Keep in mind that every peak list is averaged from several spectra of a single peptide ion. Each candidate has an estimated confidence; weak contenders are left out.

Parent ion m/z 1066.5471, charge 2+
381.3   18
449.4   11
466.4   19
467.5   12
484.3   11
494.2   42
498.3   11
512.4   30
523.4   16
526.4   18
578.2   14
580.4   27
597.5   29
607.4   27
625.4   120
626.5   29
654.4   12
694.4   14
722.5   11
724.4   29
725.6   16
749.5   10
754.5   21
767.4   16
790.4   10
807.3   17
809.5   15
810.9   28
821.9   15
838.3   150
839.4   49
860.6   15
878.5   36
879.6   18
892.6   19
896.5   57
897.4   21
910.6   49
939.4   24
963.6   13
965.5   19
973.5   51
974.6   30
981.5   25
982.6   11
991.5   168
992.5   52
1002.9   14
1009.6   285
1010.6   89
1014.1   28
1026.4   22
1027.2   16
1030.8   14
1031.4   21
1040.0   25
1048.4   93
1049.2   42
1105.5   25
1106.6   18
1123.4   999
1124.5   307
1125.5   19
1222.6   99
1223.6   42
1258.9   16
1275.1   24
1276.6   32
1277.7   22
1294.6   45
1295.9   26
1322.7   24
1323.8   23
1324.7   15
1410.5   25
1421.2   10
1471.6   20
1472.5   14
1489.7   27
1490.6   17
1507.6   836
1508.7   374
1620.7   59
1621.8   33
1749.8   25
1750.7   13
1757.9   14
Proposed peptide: VGILEIPSTVPSTPYSDNSR
Conf.: 99%
PTMs: none | Chemical formula: C93H150N24O33 | Backbone bonds with an ion: 9 of 19 | Protein: Ribosome biogenesis protein enp2 homolog (enp2, O74879) | Protein positions: 219-238 | Species: Schizosaccharomyces pombe
Interpreted peaks:
b5-H2O	494.2
b5	512.4
a6	597.5
b6-H2O	607.4
b6	625.4
b6 iso1	626.5
y6-NH3	724.4
y6-NH3 iso1	725.6
y14++	754.5
y15++	810.9
y7	838.3
y7 iso1	839.4
b9	910.6
y8	939.4
a10	981.5
b10-H2O	991.5
b10-H2O iso1	992.5
b10	1009.6
b10 iso1	1010.6
y9	1026.4
y10-H2O	1105.5
y10	1123.4
y10 iso1	1124.5
y11	1222.6
y11 iso1	1223.6
b13-H2O	1276.6
b13-H2O iso1	1277.7
b13	1294.6
y13	1410.5
y14-H2O	1489.7
y14	1507.6
y14 iso1	1508.7
y15	1620.7
y15 iso1	1621.8
y16	1749.8
y16 iso1	1750.7

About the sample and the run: Sample: Schizosaccharomyces pombe. Dissociation method: CID. Fragment tolerance: 0.5 m/z.